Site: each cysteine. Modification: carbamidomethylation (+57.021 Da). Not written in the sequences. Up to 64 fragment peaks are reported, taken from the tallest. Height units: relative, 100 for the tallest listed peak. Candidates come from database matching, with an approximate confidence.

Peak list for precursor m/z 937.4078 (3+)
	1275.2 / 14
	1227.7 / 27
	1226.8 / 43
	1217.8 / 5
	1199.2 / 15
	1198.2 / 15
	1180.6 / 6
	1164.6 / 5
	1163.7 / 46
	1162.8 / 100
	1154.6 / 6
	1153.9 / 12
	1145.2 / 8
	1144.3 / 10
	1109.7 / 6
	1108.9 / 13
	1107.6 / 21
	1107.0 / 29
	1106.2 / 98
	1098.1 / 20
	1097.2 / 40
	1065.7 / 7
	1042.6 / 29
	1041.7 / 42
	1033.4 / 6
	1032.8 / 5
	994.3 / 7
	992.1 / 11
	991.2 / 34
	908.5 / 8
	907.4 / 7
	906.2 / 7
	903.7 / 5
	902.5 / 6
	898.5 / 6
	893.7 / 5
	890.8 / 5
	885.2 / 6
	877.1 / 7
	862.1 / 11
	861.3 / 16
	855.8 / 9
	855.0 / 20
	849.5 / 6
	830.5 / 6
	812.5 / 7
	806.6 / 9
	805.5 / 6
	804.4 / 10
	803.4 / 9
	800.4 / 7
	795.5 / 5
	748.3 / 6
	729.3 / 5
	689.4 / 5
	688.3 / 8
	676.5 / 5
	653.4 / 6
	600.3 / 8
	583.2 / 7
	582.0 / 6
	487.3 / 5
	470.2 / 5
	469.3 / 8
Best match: DDQGAIETIPCDEADDKHFYIDDK
Confidence: 0.99
Modified residues: only the fixed ones | Error: -0.3 ppm | Share of listed intensity explained: 48% | Cleavages seen: 12 of 23 | Measured neutral mass: 2809.202 Da
Annotation: 653.4 [y5]; 800.4 [y6]; 1065.7 [y8]; 1180.6 [y9]; 748.3 [y12++]; 991.2 [y16++]; 1041.7 [y17++]; 1106.2 [y18++]; 1162.8 [y19++]; 1198.2 [y20++]; 1226.8 [y21++]; 487.3 [b5]; 600.3 [b6]; 729.3 [b7]; 830.5 [b8]; 1275.2 [b22++]; 1097.2 [y18-H2O++]; 583.2 [b6-NH3]

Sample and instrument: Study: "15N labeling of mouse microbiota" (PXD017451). Sample details: organism: Mus musculus gut microbiota; material: stool; treatment: 15N-labelled diet; mixture: labelled sample plus unlabelled day 0 reference. The protein sample was treated with trypsin for digestion. Instrument: LTQ Orbitrap Elite; fragmentation: CID. Fragments were measured at unit resolution, so match them within 0.5 m/z.